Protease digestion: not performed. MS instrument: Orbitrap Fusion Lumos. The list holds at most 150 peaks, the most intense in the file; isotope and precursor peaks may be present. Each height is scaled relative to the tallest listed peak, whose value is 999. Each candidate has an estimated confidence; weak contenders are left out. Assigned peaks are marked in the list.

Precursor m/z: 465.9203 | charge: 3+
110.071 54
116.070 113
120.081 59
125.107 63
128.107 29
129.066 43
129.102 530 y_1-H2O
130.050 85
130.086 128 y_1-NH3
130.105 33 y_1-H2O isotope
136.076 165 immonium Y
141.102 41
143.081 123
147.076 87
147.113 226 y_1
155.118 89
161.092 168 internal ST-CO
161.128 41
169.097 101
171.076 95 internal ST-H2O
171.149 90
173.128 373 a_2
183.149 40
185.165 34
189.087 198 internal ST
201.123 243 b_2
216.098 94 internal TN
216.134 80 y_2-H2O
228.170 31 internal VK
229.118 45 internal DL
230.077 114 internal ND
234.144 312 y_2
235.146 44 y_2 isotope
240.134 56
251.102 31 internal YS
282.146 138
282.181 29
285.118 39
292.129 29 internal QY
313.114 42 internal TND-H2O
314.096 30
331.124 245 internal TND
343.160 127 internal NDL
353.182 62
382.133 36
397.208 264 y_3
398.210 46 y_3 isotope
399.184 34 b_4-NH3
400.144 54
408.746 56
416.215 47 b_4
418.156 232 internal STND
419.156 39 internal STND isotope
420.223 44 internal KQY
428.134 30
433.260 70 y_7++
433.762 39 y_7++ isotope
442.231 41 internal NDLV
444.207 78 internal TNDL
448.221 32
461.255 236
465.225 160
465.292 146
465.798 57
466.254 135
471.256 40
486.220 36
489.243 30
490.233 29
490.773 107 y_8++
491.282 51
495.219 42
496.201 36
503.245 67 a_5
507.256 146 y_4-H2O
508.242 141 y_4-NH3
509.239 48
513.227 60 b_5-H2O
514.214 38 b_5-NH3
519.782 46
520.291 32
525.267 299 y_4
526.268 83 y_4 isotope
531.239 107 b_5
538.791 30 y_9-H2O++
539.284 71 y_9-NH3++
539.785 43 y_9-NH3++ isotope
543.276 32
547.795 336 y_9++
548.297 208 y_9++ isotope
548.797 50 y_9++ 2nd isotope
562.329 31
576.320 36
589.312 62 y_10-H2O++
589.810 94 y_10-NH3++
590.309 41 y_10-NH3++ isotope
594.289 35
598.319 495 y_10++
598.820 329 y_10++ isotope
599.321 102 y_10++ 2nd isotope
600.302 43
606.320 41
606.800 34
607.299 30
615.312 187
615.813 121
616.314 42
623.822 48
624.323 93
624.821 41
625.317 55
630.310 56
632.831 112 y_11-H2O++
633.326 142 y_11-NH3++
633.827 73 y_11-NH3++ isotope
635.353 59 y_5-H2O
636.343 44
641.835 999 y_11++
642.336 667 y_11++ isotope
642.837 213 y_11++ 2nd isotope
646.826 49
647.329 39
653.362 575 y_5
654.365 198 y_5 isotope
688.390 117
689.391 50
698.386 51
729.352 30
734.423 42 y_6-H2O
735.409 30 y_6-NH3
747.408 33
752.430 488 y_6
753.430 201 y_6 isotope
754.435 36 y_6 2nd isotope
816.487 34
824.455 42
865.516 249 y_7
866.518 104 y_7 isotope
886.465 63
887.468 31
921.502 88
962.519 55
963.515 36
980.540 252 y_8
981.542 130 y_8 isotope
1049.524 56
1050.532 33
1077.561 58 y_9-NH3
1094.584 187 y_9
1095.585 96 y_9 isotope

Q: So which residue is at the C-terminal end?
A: Lysine, i.e. K.

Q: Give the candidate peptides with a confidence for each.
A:
- LSTNDLVKQYSK (prob. 0.99)